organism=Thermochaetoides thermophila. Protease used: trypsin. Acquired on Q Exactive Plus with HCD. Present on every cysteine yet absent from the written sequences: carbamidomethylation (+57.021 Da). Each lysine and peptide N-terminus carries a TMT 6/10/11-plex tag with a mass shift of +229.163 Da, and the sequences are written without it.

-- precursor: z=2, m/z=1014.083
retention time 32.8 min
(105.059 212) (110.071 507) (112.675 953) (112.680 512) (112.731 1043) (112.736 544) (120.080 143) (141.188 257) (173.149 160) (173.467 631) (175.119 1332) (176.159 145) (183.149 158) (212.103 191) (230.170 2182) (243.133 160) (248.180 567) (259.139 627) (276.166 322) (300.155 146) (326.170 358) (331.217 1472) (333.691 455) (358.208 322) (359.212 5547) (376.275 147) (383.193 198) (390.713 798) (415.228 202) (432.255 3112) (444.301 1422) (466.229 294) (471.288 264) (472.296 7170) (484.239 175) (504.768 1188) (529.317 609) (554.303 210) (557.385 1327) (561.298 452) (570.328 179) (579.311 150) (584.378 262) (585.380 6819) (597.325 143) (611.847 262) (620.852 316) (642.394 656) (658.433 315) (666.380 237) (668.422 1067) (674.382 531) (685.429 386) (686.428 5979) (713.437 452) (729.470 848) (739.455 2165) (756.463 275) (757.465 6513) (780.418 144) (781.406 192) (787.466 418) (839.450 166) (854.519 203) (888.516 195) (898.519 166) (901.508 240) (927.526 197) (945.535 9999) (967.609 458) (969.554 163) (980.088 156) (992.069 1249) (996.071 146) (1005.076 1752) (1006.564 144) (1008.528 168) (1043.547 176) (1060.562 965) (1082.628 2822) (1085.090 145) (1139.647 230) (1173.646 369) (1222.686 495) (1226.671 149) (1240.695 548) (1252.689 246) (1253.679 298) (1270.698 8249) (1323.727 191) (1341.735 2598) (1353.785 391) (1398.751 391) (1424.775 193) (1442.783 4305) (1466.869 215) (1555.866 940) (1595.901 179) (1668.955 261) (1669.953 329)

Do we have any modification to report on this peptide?
No modifications to list.

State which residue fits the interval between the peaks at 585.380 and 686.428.
The observed gap, 101.048, agrees with the residue mass of threonine (T), 101.048.

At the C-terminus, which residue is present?
The residue is arginine (R).

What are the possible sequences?
ELITAPLDGTILEGVTR
How sure: very strong, 99%
Other contenders: none in contention

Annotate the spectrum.
175.119 = y1 | 230.170 = cleaved tag | 243.133 = LE internal | 259.139 = y2-NH3 | 276.166 = y2 | 300.155 = LEG internal | 326.170 = PLD internal | 331.217 = a1 | 358.208 = y3-NH3 | 359.212 = b1 | 383.193 = PLDG internal | 415.228 = y4-NH3 | 432.255 = y4 | 444.301 = a2 | 472.296 = b2 | 484.239 = PLDGT internal | 557.385 = a3 | 561.298 = y5 | 585.380 = b3 | 597.325 = PLDGTI internal | 658.433 = a4 | 668.422 = b4-H2O | 674.382 = y6 | 686.428 = b4 | 729.470 = a5 | 739.455 = b5-H2O | 757.465 = b5 | 787.466 = y7 | 854.519 = b6 | 888.516 = y8 | 927.526 = y9-H2O | 945.535 = y9 | 967.609 = b7 | 1005.076 = prec-H2O(2+) | 1060.562 = y10 | 1082.628 = b8 | 1139.647 = b9 | 1173.646 = y11 | 1222.686 = b10-H2O | 1240.695 = b10 | 1252.689 = y12-H2O | 1253.679 = y12-NH3 | 1270.698 = y12 | 1323.727 = y13-H2O | 1341.735 = y13 | 1353.785 = b11 | 1424.775 = y14-H2O | 1442.783 = y14 | 1466.869 = b12 | 1555.866 = y15 | 1595.901 = b13 | 1668.955 = y16 | 1669.953 = y16 13C